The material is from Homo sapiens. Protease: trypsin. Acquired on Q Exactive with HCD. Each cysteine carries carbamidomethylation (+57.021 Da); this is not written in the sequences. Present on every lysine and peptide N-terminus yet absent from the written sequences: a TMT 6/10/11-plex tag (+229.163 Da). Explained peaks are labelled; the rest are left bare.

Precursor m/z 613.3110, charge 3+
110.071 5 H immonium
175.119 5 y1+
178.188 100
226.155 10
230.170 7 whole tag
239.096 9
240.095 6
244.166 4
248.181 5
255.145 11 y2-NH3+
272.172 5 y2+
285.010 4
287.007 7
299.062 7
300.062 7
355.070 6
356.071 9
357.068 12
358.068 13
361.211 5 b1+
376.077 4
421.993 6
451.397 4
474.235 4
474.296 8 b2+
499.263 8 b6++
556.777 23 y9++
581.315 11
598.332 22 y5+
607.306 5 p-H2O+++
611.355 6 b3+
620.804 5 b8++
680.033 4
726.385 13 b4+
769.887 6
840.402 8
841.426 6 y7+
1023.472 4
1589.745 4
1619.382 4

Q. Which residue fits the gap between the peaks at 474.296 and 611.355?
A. The distance between the peaks is 137.059, which fits the residue mass of histidine (H), 137.059.

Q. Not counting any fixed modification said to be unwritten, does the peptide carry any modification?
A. Yes; deamidation on N5.

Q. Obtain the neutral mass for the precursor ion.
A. Applying (m/z − 1.00728) × 3 yields 1836.911 Da.

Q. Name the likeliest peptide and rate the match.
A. MLHDN[Deamidated]RNEPTQPR
Posterior probability: 98%

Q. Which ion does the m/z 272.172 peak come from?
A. m/z 272.172 is labelled y2+, which refers to the last 2 residues (PR), charge 1+.